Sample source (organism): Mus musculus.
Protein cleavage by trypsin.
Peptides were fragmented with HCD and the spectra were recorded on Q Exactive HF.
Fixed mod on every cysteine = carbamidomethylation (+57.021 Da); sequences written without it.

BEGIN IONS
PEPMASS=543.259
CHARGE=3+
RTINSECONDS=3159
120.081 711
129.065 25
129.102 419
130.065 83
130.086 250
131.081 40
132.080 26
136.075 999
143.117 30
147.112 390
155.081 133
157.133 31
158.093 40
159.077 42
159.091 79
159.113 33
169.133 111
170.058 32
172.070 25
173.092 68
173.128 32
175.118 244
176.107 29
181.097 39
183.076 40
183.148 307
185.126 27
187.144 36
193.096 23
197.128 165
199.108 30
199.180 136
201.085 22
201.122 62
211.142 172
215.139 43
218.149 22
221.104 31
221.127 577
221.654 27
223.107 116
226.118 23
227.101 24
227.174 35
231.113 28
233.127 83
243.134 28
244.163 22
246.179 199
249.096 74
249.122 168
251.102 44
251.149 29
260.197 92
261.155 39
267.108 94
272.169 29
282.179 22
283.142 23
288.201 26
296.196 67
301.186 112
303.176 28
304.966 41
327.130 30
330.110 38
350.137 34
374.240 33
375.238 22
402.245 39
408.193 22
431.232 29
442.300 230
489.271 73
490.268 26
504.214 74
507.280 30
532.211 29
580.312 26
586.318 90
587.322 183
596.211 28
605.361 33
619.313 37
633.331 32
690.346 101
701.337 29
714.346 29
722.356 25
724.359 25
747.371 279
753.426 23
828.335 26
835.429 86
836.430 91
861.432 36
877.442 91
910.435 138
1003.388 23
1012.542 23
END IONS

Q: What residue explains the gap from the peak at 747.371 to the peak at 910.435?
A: The peaks are 163.064 apart, matching tyrosine (Y) with residue mass 163.063.

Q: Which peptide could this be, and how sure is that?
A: GTSDFPLYGGGSSVQR [0.99]

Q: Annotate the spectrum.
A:
m/z 136.075: immonium Y
m/z 120.081: immonium F
m/z 747.371: y8
m/z 175.118: y1
m/z 910.435: y9
m/z 690.346: y7
m/z 489.271: y4
m/z 159.077: b2
m/z 131.081: a2
m/z 158.093: y1-17
m/z 402.245: y3
m/z 633.331: y6
m/z 303.176: y2
m/z 172.070: internal GGG

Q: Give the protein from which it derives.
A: Alsin (Als2, Q920R0), residues 1004 to 1019.

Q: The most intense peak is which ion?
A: At m/z 136.075: immonium Y, corresponding to the immonium ion of tyrosine.